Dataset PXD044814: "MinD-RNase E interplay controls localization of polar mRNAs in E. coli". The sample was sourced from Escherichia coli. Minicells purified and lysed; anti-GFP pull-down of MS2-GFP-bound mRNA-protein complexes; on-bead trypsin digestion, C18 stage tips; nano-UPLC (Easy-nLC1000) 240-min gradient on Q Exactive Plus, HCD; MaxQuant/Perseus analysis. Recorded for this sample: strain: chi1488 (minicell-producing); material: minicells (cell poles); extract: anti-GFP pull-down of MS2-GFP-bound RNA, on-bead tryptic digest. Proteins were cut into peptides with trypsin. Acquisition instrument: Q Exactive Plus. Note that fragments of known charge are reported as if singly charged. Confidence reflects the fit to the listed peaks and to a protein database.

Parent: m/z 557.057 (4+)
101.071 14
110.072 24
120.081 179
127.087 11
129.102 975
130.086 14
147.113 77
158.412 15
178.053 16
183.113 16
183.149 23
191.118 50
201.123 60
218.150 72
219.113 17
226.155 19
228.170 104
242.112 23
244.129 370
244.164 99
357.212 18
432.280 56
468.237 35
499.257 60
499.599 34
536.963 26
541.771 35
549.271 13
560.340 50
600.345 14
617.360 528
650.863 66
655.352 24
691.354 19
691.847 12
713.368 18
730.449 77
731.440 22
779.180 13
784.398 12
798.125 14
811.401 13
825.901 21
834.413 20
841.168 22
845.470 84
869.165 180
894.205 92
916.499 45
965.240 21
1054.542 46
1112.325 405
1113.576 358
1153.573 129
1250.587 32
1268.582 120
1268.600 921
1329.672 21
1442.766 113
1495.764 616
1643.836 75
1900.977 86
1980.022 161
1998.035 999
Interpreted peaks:
- y1+, 147.113
- y2+, 218.150
- y4+, 432.280
- y5+, 560.340
- y6+, 617.360
- y7+, 730.449
- y8+, 845.470
- y9+, 916.499
- y15+, 1643.836
- y18+, 1900.977
- y19+, 1998.035
- b2+, 228.170
- b12++, 655.352
- b14+, 1495.764
- b14+++, 499.257
- y1-H2O+, 129.102
- y1-NH3+, 130.086
- y2-NH3+, 201.123
- y7-NH3++, 357.212
- y19-H2O+, 1980.022
- b4-NH3++, 183.113
- internal FA-CO, 191.118
- internal FA, 219.113
- internal KP, 226.155
- internal PGS, 242.112
- immonium Q, 101.071
- immonium H, 110.072
- immonium F, 120.081
Leading candidate: VKPGSLGHRETFADIGQTLAK
Chance of being right: 0.99
Other contenders: -
Mods: none
Monoisotopic mass: 2224.1964 Da
Explained intensity: 57%
Bond coverage: 11 of 20
Source protein: Phosphopentomutase (deoB, P0A6K8)
Position in protein: 373-393
Residues whose order the peaks leave open: V1-K2, G4-L6, G7-F12, T18-L19